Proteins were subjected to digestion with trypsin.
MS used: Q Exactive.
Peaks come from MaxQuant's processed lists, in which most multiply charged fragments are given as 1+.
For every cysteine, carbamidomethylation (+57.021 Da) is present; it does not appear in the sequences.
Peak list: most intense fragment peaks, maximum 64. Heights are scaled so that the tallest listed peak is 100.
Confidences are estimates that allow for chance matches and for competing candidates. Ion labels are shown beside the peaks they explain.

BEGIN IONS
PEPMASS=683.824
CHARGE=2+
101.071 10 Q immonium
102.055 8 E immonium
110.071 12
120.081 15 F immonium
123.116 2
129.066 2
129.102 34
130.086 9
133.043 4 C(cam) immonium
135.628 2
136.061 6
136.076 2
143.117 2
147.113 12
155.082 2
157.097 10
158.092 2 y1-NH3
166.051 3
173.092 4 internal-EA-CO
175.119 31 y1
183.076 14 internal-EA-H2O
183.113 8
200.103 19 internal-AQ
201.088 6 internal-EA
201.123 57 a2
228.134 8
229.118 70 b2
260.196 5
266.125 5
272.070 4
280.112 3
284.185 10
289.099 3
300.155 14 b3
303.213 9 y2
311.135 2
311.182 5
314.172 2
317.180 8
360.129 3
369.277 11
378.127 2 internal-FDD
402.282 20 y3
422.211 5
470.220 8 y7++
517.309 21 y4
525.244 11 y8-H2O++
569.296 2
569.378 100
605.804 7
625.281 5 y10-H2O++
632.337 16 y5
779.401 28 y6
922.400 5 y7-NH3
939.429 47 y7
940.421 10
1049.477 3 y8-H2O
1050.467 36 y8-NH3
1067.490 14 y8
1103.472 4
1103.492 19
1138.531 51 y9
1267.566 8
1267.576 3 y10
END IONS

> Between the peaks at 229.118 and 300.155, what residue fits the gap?
Subtraction gives 71.037, which matches the residue mass of alanine (A) (71.037).

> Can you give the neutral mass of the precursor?
Applying (m/z − 1.00728) × 2 yields 1365.633 Da.

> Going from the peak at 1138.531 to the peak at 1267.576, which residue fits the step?
The observed gap, 129.045, agrees with the residue mass of glutamate (E), 129.043.

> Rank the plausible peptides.
1) VEAQCFDDVKR, 99%

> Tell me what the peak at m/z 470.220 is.
Peak at m/z 470.220, assigned y7++: the last 7 residues (CFDDVKR), charge 2+.

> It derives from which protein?
S1-like domain-containing protein (DASC09_044650, A0AAV5QRG9, Saccharomycopsis crataegensis), residues 47 to 57.